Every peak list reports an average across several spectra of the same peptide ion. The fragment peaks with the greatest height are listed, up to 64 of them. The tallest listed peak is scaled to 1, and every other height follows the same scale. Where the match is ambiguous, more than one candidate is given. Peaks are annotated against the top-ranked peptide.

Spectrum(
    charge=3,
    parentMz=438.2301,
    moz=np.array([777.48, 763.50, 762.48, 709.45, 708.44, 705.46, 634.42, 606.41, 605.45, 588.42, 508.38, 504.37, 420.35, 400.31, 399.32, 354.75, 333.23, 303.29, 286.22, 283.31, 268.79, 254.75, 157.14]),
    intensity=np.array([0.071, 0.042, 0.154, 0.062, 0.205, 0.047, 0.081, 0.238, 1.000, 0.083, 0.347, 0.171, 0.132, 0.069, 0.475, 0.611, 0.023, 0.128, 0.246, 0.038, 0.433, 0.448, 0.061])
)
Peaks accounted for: y1-H2O (157.14), y4^2 (254.75), b4^2 (268.79), b2 (286.22), y5^2 (303.29), b6^2 (354.75), b3 (399.32), b3 13C (400.31), y3-NH3 (420.35), y4 (508.38), y5-NH3 (588.42), y5 (605.45), y5 13C (606.41), b6 (708.44), b6 13C (709.45), y7 (777.48)
Assignment: REIHGDPAYVR
Conf.: very high
Molecular formula: C57H89N19O17; Calculated mass: 1311.6684 Da; Intensity explained: 89%; Bonds covered: 5 of 10; Source protein: IN2-2 protein (IN2-2, P49249); Location: 100-110; Taxon: Zea mays; Order not fixed by the main ion series: R1-E2, G5-D6, A8-R11

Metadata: Sample: Zea mays. Precursor fragmentation: HCD. Expect fragment mass errors of up to 0.5 m/z.